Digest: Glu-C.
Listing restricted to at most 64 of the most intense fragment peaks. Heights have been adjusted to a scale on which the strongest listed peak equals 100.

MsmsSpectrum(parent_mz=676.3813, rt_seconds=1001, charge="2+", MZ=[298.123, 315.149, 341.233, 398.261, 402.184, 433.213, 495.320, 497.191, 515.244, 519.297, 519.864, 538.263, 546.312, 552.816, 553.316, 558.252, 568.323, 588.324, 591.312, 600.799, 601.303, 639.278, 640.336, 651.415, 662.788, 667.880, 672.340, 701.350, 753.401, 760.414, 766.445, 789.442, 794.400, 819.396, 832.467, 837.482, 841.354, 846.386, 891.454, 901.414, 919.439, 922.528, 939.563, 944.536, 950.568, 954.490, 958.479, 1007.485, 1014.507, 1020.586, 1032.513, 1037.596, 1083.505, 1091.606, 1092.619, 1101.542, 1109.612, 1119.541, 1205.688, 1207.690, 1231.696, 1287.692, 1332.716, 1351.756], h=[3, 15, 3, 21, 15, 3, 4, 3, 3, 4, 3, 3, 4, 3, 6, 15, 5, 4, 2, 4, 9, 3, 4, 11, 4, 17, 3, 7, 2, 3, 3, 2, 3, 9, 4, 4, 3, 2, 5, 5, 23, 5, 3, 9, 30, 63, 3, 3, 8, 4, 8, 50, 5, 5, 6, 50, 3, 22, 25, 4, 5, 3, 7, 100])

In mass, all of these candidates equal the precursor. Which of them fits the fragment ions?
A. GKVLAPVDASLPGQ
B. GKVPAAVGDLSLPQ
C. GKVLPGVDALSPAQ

C = GKVLPGVDALSPAQ. Looking at matched b and y ions, we get 2 for A, 1 for B and 9 for C.

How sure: 99%
Matched peaks: 519.30 (b11^2), 651.42 (b7), 701.35 (y7), 766.45 (b8), 837.48 (b9), 950.57 (b10), 954.49 (y10), 1037.60 (b11), 1205.69 (b13), 1351.76 (precursor)